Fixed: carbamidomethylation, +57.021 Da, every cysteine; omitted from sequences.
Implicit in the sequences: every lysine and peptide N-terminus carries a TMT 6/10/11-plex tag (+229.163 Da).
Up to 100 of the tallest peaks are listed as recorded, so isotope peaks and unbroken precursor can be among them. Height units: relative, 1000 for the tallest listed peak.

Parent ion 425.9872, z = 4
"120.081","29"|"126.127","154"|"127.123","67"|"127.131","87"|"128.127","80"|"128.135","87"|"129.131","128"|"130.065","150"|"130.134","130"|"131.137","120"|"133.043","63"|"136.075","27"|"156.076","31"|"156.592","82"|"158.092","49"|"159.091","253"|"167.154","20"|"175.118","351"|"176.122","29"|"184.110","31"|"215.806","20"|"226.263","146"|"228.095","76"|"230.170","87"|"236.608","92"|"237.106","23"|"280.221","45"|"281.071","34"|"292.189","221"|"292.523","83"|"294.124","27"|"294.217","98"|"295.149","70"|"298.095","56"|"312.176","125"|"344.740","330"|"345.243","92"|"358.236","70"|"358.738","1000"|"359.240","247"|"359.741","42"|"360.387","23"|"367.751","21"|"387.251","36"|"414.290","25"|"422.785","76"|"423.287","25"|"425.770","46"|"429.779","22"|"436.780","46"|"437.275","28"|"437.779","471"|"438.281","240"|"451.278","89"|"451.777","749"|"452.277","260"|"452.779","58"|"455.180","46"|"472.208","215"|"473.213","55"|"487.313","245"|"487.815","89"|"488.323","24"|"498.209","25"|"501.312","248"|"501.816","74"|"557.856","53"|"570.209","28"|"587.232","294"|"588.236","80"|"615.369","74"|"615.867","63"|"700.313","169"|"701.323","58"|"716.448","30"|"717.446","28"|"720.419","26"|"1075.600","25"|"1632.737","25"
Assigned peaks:
y1 +R: 175.12
y2 +H: 312.18
y2++: 156.59
y3 +C: 472.21
y3++: 236.61
y4 +D: 587.23
y4++: 294.12
y5 +L: 700.31
b1++ +K: 294.22
b2++ +E: 358.74
b3++ +W: 451.78
b4++ +V: 501.31
b5++ +L: 557.86
b6++ +D: 615.37
y1-NH3: 158.09
y2-NH3: 295.15
y3-NH3: 455.18
y3-NH3++: 228.10
y4-NH3: 570.21
int(CH): 298.10
imm C(cam): 133.04
imm W: 159.09
tag ion: 230.17
tag reporter: 126.13
tag reporter: 127.12
tag reporter: 127.13
tag reporter: 128.13
tag reporter: 128.14
tag reporter: 129.13
tag reporter: 130.13
tag reporter: 131.14
y1 13C: 176.12
b2++ 13C: 359.24
b2++ 13C2: 359.74
b3++ 13C: 452.28
b3++ 13C2: 452.78
y3 13C: 473.21
b4++ 13C: 501.82
y4 13C: 588.24
b6++ 13C: 615.87
y5 13C: 701.32
Sequence: KEWVLDCHR
Reliability: 0.99
Runners-up: none close
Formula: C70[13C]8H123N19[15N]2O19S
Theoretical neutral mass: 1699.9234 Da
Precursor mass error: -2.2 ppm
Explained intensity: 67%
Bond coverage: 8 of 8
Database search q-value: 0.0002
Taxon: Homo sapiens

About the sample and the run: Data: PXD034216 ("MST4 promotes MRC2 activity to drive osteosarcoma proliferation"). The sample originates from Homo sapiens. Experimental condition: strain: SaOS-2; material: osteosarcoma cells; tmt mix: MST4 overexpression and empty vector control, three replicates each. Cleavage enzyme: trypsin. The instrument was Orbitrap Fusion, and the fragmentation method was HCD.